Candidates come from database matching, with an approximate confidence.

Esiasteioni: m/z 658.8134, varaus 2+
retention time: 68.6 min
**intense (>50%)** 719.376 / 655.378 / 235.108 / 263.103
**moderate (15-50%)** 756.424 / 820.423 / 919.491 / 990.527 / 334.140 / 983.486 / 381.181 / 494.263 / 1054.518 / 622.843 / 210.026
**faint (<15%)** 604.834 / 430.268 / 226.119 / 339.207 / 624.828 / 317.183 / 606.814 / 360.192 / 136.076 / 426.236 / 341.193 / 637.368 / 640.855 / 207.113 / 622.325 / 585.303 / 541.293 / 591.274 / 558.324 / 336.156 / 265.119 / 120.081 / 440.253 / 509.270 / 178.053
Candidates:
1. DFAYTPQISM(ox)K	0.99
Mods: oxidation on M10
Theoretical neutral mass: 1315.6118 Da
Precursor error: +0.3 ppm
From protein: 3-beta hydroxysteroid dehydrogenase/isomerase domain-containing protein (CHLRE_12g518650v5, A8J664)
Location: 354-364
Taxon: Chlamydomonas reinhardtii
Observed mass: 1315.612 Da
Residues whose order the peaks leave open: D1-F2, S9-K11
Peaks accounted for:
120.08  immonium F
136.08  immonium Y
226.12  int. PQ
235.11  a2
263.10  b2
265.12  int. YT
317.18  y3-CH4SO
334.14  b3
336.16  int. AYT
360.19  y6++
381.18  y3
426.24  int. PQIS
430.27  y4-CH4SO
440.25  int. TPQI
494.26  y4
558.32  y5-CH4SO
622.33  y5
655.38  y6-CH4SO
719.38  y6
756.42  y7-CH4SO
820.42  y7
919.49  y8-CH4SO
983.49  y8
990.53  y9-CH4SO
1054.52  y9

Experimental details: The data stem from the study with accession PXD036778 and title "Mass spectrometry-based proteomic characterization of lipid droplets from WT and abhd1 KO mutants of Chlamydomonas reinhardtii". Biological source: Chlamydomonas reinhardtii. Sample details: material: isolated lipid droplets; treatment: nitrogen starvation; genotype: wild type. The proteins had been digested by trypsin. The instrument was Q Exactive HF.